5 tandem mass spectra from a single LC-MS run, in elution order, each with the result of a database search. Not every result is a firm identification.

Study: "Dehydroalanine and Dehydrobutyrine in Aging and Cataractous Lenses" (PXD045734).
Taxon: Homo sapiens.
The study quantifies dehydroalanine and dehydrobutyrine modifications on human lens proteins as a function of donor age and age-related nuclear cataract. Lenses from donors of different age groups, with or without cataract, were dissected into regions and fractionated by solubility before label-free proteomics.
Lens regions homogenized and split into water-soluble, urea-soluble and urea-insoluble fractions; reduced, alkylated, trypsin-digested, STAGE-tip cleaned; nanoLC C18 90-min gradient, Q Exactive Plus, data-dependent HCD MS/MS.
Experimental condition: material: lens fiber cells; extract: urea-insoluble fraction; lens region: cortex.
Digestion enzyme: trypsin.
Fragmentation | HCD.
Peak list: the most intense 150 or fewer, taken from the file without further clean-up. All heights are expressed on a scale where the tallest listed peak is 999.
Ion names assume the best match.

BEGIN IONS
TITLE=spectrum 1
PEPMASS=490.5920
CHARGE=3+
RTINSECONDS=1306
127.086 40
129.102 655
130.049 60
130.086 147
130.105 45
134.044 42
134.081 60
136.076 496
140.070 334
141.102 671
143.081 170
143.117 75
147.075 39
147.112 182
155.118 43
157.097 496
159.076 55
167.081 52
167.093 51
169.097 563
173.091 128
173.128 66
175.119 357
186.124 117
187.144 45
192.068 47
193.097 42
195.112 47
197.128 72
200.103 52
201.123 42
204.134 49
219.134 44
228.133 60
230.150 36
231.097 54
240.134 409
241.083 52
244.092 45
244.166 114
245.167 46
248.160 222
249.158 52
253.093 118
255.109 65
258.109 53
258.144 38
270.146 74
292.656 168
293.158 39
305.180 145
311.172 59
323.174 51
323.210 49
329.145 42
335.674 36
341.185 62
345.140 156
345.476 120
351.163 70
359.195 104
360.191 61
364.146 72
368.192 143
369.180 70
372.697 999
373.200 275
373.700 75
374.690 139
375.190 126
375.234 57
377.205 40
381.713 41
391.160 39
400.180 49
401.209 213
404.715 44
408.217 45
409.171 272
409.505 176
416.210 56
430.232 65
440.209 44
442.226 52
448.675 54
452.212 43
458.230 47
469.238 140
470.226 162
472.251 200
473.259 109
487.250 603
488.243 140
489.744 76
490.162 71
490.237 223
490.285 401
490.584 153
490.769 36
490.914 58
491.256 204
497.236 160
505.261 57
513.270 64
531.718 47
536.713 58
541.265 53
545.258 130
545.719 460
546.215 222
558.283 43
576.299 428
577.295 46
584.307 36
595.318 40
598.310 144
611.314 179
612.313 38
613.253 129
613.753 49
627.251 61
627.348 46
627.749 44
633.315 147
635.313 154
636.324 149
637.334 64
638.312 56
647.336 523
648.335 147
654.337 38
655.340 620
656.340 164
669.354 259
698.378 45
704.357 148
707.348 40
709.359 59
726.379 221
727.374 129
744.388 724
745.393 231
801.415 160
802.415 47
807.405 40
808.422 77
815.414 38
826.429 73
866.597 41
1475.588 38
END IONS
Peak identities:
147.112,y1
248.160,y2
377.205,y3
505.261,y4
576.299,y5
647.336,y6
744.388,y7
372.697,y7^2
408.217,y8^2
186.124,b1
416.210,b3
487.250,b4
584.307,b5
292.656,b5^2
655.340,b6
726.379,b7
129.102,y1-H2O
130.086,y1-NH3
230.150,y2-H2O
359.195,y3-H2O
558.283,y5-H2O
270.146,b2-NH3
469.238,b4-H2O
470.226,b4-NH3
638.312,b6-NH3
627.348,a6
698.378,a7
240.134,internal APA
311.172,internal APAA
329.145,internal AQE
368.192,internal PAAQ
400.180,internal AAQE
497.236,internal PAAQE
130.105,y1-H2O M+1
293.158,b5^2 M+1
373.200,y7^2 M+1
373.700,y7^2 M+2
648.335,y6 M+1
656.340,b6 M+1
745.393,y7 M+1
Sequence: (+57.02)-KTEAPAAPAAQETK
Estimated confidence: possible
Also possible: K(+57.02)TEAPAAPAAQETK (unlikely)
Too few site-determining ions to place the modification firmly.

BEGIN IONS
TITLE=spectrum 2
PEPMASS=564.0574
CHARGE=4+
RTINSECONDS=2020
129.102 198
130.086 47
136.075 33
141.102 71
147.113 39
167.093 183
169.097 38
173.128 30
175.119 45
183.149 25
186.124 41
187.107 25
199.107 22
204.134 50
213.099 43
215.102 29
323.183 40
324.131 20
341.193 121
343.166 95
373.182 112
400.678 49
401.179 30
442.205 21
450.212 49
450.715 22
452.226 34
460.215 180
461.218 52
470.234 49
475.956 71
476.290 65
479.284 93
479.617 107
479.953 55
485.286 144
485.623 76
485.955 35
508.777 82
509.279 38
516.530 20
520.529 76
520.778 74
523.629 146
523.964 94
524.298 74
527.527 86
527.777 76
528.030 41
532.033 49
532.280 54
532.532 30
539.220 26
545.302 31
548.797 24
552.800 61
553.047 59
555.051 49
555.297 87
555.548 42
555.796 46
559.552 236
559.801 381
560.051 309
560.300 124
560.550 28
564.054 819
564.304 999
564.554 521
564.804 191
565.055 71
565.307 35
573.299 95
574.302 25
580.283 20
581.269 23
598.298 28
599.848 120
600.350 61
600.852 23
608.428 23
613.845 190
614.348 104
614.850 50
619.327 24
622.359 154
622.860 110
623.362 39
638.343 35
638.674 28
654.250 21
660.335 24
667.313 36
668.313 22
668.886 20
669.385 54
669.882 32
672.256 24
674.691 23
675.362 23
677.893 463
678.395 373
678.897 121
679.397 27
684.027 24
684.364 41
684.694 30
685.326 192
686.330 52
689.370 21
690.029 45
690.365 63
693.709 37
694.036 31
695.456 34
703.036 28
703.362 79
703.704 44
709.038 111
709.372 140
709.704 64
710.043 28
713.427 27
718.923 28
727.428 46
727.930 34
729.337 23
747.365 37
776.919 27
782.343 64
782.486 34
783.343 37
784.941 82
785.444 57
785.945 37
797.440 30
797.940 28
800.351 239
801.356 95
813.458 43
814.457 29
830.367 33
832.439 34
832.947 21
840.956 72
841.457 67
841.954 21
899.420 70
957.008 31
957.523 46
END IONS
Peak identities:
147.113,y1
341.193,y2
470.234,y3
598.298,y4
685.326,y5
343.166,y5^2
800.351,y6
400.678,y6^2
899.420,y7
450.212,y7^2
619.327,y10^2
797.440,y13^2
840.956,y14^2
373.182,b3
460.215,b4
573.299,b5
660.335,b6
747.365,b7
508.777,b9^2
613.845,b11^2
677.893,b12^2
727.428,b13^2
485.286,b13^3
784.941,b14^2
523.629,b14^3
957.008,b17^2
638.343,b17^3
703.036,b18^3
129.102,y1-H2O
130.086,y1-NH3
323.183,y2-H2O
452.226,y3-H2O
580.283,y4-H2O
581.269,y4-NH3
667.313,y5-H2O
782.343,y6-H2O
832.439,y14-NH3^2
442.205,b4-H2O
668.886,b12-H2O^2
669.385,b12-NH3^2
545.302,a5
559.552,prec-H2O^4
559.801,prec-NH3^4
564.054,prec^4
187.107,internal VD-CO
215.102,internal VD
324.131,internal EH(+57.02)
539.220,internal SQEH(+57.02)
401.179,y6^2 M+1
450.715,y7^2 M+1
461.218,b4 M+1
485.623,b13^3 M+1
485.955,b13^3 M+2
509.279,b9^2 M+1
523.964,b14^3 M+1
524.298,b14^3 M+2
560.051,prec-NH3^4 M+1
560.300,prec-NH3^4 M+2
560.550,prec-NH3^4 M+3
564.304,prec^4 M+1
564.554,prec^4 M+2
564.804,prec^4 M+3
574.302,b5 M+1
614.348,b11^2 M+1
614.850,b11^2 M+2
638.674,b17^3 M+1
668.313,y5-H2O M+1
669.882,b12-NH3^2 M+1
678.395,b12^2 M+1
678.897,b12^2 M+2
679.397,b12^2 M+3
686.330,y5 M+1
727.930,b13^2 M+1
783.343,y6-H2O M+1
785.444,b14^2 M+1
785.945,b14^2 M+2
797.940,y13^2 M+1
801.356,y6 M+1
832.947,y14-NH3^2 M+1
841.457,y14^2 M+1
841.954,y14^2 M+2
Sequence: RTDSLSSLRPIKVDSQEH(+57.02)K
Estimated confidence: likely

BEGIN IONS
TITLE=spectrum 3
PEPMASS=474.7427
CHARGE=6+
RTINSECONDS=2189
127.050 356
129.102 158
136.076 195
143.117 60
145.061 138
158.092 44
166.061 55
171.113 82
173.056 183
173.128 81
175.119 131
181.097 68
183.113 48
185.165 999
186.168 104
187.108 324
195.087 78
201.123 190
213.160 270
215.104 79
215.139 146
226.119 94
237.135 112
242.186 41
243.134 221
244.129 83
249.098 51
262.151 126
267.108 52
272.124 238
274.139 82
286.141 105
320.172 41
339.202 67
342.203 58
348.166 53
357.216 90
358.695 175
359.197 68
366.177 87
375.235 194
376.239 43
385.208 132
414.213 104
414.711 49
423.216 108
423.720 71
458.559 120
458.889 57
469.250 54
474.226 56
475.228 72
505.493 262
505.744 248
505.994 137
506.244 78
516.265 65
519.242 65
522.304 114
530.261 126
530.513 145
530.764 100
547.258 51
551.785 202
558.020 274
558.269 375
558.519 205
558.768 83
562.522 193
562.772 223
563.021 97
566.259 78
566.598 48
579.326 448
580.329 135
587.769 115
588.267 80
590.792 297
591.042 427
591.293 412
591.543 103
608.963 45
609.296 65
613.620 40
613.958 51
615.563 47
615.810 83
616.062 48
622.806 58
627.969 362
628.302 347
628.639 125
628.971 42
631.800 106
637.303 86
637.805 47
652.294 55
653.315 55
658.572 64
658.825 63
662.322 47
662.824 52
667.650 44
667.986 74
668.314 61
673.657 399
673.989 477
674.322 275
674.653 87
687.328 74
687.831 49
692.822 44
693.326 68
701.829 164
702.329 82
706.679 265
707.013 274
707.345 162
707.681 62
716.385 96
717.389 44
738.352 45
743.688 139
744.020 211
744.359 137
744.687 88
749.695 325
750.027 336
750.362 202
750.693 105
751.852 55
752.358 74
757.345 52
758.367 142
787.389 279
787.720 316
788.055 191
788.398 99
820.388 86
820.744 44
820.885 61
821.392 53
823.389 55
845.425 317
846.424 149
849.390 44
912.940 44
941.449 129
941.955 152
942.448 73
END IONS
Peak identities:
175.119,y1
262.151,y2
375.235,y3
522.304,y4
579.326,y5
716.385,y6
358.695,y6^2
845.425,y7
423.216,y7^2
622.806,y10^2
687.328,y11^2
458.559,y11^3
751.852,y12^2
820.388,y13^2
547.258,y13^3
912.940,y14^2
608.963,y14^3
941.449,y15^2
627.969,y15^3
673.657,y16^3
706.679,y17^3
749.695,y18^3
787.389,y19^3
213.160,b2
385.208,b4
158.092,y1-NH3
414.213,y7-H2O^2
185.165,a2
242.186,a3
357.216,a4
272.124,internal GDV
286.141,internal LGD
342.203,internal VIE
348.166,internal EVH-H2O
366.177,internal EVH
186.168,a2 M+1
359.197,y6^2 M+1
376.239,y3 M+1
414.711,y7-H2O^2 M+1
423.720,y7^2 M+1
580.329,y5 M+1
609.296,y14^3 M+1
628.302,y15^3 M+1
628.639,y15^3 M+2
628.971,y15^3 M+3
673.989,y16^3 M+1
674.322,y16^3 M+2
674.653,y16^3 M+3
687.831,y11^2 M+1
707.013,y17^3 M+1
707.345,y17^3 M+2
707.681,y17^3 M+3
717.389,y6 M+1
750.027,y18^3 M+1
750.362,y18^3 M+2
750.693,y18^3 M+3
752.358,y12^2 M+1
787.720,y19^3 M+1
788.055,y19^3 M+2
820.885,y13^2 M+1
821.392,y13^2 M+2
846.424,y7 M+1
941.955,y15^2 M+1
Sequence: VLGDVIEVHGK(+57.02)HEERQDEHGFISR
Estimated confidence: possible
Also possible: VLGDVIEVHGKH(+57.02)EERQDEHGFISR (unlikely); VLGDVIEVH(+57.02)GKHEERQDEHGFISR (unlikely)
Too few site-determining ions to place the modification firmly.
Protein match: Alpha-crystallin B chain (CRYAB, P02511) | Residues: 93-116

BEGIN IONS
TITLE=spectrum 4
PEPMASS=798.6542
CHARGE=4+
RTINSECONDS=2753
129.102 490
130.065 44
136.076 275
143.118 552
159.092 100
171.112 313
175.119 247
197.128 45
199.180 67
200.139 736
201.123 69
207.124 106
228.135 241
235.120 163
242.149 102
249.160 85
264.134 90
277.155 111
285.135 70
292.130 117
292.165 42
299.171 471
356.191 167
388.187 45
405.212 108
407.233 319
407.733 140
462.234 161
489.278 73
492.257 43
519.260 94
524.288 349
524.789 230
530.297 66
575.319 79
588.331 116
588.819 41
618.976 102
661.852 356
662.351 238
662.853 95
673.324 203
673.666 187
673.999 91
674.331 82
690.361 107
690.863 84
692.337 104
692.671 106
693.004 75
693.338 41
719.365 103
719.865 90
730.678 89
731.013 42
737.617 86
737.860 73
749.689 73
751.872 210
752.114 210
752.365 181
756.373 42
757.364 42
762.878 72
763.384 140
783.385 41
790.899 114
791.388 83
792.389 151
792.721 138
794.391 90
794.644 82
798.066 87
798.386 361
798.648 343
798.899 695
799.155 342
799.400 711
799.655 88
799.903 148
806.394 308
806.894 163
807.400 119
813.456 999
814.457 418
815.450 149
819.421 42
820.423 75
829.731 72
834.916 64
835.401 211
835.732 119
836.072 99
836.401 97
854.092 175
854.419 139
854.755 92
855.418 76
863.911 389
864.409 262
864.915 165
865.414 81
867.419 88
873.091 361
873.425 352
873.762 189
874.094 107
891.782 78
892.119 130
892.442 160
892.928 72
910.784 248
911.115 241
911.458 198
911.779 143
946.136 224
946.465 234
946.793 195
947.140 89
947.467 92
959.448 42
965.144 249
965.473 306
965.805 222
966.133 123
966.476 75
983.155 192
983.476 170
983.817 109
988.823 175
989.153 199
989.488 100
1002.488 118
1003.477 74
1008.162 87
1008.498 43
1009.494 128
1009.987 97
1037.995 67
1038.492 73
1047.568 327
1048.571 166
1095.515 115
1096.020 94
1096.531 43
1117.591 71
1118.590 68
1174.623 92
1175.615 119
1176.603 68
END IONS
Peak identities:
175.119,y1
489.278,y4
813.456,y7
407.233,y7^2
1047.568,y9
524.288,y9^2
661.852,y12^2
719.365,y13^2
762.878,y14^2
806.394,y15^2
863.911,y16^2
618.976,y17^3
1009.494,y18^2
673.324,y18^3
1095.515,y20^2
730.678,y20^3
792.389,y21^3
835.401,y22^3
873.091,y23^3
910.784,y24^3
965.144,y25^3
171.112,b2
299.171,b3
462.234,b4
575.319,b5
530.297,b9^2
790.899,b13^2
143.118,a2
794.391,prec-NH3^4
798.648,prec^4
200.139,internal QV-CO
207.124,internal PH-CO
228.135,internal QV
235.120,internal PH
242.149,internal LQ
249.160,internal YL-CO
264.134,internal QY-CO
277.155,internal YL
292.130,internal QY
292.165,internal YK
356.191,internal QVQ
405.212,internal LQY
136.076,immonium Y
407.733,y7^2 M+1
524.789,y9^2 M+1
662.351,y12^2 M+1
662.853,y12^2 M+2
719.865,y13^2 M+1
731.013,y20^3 M+1
792.721,y21^3 M+1
794.644,prec-NH3^4 M+1
798.899,prec^4 M+1
799.155,prec^4 M+2
799.400,prec^4 M+3
806.894,y15^2 M+1
807.400,y15^2 M+2
814.457,y7 M+1
835.732,y22^3 M+1
836.072,y22^3 M+2
836.401,y22^3 M+3
864.409,y16^2 M+1
864.915,y16^2 M+2
865.414,y16^2 M+3
873.425,y23^3 M+1
873.762,y23^3 M+2
874.094,y23^3 M+3
911.115,y24^3 M+1
965.473,y25^3 M+1
965.805,y25^3 M+2
966.133,y25^3 M+3
1048.571,y9 M+1
1096.020,y20^2 M+1
1096.531,y20^2 M+2
Sequence: GLQYLLEK(+57.02)GDYKDSSDFGAPHPQVQSVR
Estimated confidence: unlikely
Also possible: GLQYLLEKGDYK(+57.02)DSSDFGAPHPQVQSVR (unlikely); GLQYLLE(+57.02)KGDYKDSSDFGAPHPQVQSVR (unlikely)
Too few site-determining ions to place the modification firmly.

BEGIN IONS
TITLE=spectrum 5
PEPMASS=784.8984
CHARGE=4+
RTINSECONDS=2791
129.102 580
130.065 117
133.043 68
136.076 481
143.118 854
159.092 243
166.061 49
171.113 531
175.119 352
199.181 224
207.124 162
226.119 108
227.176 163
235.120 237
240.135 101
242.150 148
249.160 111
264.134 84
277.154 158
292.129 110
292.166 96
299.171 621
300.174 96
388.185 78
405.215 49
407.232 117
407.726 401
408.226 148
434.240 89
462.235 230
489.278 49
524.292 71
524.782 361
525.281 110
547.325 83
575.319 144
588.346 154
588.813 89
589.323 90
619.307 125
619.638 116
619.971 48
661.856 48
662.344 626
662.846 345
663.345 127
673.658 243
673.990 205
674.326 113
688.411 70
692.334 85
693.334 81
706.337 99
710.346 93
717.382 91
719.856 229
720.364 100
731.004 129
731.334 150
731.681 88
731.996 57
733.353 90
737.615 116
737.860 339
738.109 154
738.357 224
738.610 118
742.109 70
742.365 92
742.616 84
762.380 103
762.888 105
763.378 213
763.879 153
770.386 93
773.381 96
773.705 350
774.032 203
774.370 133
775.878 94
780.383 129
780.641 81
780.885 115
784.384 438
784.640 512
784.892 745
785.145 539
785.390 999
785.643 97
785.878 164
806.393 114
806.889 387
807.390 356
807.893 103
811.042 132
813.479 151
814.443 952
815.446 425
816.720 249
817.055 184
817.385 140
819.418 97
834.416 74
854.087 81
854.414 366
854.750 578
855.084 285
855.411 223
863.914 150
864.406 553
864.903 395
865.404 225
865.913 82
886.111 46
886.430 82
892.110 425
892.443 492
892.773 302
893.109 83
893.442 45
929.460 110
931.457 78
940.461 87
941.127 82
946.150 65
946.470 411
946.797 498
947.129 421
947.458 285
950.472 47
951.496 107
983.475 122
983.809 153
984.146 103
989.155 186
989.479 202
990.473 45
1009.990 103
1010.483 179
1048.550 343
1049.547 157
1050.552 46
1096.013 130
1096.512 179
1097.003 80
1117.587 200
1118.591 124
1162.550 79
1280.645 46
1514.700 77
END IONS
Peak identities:
175.119,y1
489.278,y4
588.346,y5
717.382,y6
814.443,y7
407.726,y7^2
951.496,y8
1048.550,y9
524.782,y9^2
588.813,y11^2
662.344,y12^2
719.856,y13^2
763.378,y14^2
806.889,y15^2
864.406,y16^2
619.307,y17^3
1009.990,y18^2
673.658,y18^3
1096.013,y20^2
731.004,y20^3
773.705,y21^3
816.720,y22^3
854.414,y23^3
892.110,y24^3
946.470,y25^3
989.155,y26^3
770.386,y27^4
171.113,b2
299.171,b3
462.235,b4
575.319,b5
688.411,b6
1117.587,b10
1280.645,b11
762.380,b13^2
143.118,a2
434.240,a4
547.325,a5
780.383,prec-NH3^4
784.640,prec^4
199.181,internal LL-CO
207.124,internal PH-CO
226.119,internal GAP
227.176,internal LL
235.120,internal PH
242.150,internal LQ
249.160,internal YL-CO
264.134,internal QY-CO
277.154,internal YL
292.129,internal QY
292.166,internal YK
405.215,internal LQY
136.076,immonium Y
300.174,b3 M+1
408.226,y7^2 M+1
525.281,y9^2 M+1
619.638,y17^3 M+1
619.971,y17^3 M+2
662.846,y12^2 M+1
663.345,y12^2 M+2
673.990,y18^3 M+1
674.326,y18^3 M+2
720.364,y13^2 M+1
731.334,y20^3 M+1
762.888,b13^2 M+1
763.879,y14^2 M+1
780.641,prec-NH3^4 M+1
780.885,prec-NH3^4 M+2
784.892,prec^4 M+1
785.145,prec^4 M+2
785.390,prec^4 M+3
807.390,y15^2 M+1
807.893,y15^2 M+2
815.446,y7 M+1
817.055,y22^3 M+1
817.385,y22^3 M+2
854.750,y23^3 M+1
855.084,y23^3 M+2
855.411,y23^3 M+3
864.903,y16^2 M+1
865.404,y16^2 M+2
892.443,y24^3 M+1
892.773,y24^3 M+2
893.109,y24^3 M+3
946.797,y25^3 M+1
947.129,y25^3 M+2
947.458,y25^3 M+3
1049.547,y9 M+1
1050.552,y9 M+2
1096.512,y20^2 M+1
1118.591,b10 M+1
Sequence: GLQYLLEKGDYKDSSDFGAPHPQ(+0.98)VQSVR selected as M+1
Estimated confidence: probable
Chemical formula: C139H211N37O46 | Calculated monoisotopic mass: 3134.5309 Da | Share of listed intensity explained: 77% | Protein match: Beta-crystallin B2 (CRYBB2, P43320) | Residues: 161-188